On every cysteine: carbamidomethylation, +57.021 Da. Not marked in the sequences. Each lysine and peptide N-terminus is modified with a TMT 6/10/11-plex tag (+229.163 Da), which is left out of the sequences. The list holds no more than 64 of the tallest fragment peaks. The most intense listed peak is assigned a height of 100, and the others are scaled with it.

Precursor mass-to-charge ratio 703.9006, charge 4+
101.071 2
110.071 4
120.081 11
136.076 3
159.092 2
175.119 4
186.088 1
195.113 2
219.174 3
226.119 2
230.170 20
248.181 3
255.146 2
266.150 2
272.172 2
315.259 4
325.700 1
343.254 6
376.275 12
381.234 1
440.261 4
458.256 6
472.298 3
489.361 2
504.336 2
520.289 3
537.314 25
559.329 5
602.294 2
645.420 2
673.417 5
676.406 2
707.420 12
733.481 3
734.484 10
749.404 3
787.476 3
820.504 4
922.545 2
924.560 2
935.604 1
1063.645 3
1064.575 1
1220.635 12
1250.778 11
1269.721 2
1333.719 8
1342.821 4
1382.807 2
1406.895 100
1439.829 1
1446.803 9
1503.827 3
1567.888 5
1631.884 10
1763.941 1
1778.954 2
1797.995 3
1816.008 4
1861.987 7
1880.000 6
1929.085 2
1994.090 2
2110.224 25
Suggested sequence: EM(ox)AGDNKLLGQFTLIGIPPAPR
Confidence: 99%
Runners-up: none close
Modifications: oxidation on M2; Elemental formula: C121[13C]8H212N30[15N]2O35S; Monoisotopic mass: 2811.5723 Da; Precursor mass error: +0.4 ppm; Share of listed intensity explained: 40%; Bonds covered: 14 of 21; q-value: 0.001; Protein: Stress-70 protein, mitochondrial (HSPA9, P38646); Position in protein: 492-513; Organism: Homo sapiens; Order taken from the database: E1-K7, P19-A20
Fragment annotation: 175.119: y1+ | 272.172: y2+ | 440.261: y4+ | 537.314: y5+ | 325.700: y6++ | 707.420: y7+ | 820.504: y8+ | 1220.635: b7+ | 1333.719: b8+ | 1446.803: b9+ | 1503.827: b10+ | 1631.884: b11+ | 1778.954: b12+ | 1880.000: b13+ | 255.146: y2-NH3+ | 520.289: y5-NH3+ | 1269.721: b8-CH4SO+ | 1382.807: b9-CH4SO+ | 1439.829: b10-CH4SO+ | 1567.888: b11-CH4SO+ | 1816.008: b13-CH4SO+ | 1861.987: b13-H2O+ | 1929.085: b14-CH4SO+ | 266.150: int. PPA | 101.071: immonium Q | 120.081: immonium F | 230.170: intact tag

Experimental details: Sample organism: Homo sapiens. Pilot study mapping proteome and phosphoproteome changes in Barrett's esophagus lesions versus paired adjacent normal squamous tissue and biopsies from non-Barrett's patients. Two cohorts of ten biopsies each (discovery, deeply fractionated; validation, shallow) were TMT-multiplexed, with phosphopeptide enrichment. Proteins were subjected to digestion with trypsin. Instrument: Q Exactive HF-X. Processing: isotope clusters collapsed and converted to charge 1; other peaks left as measured.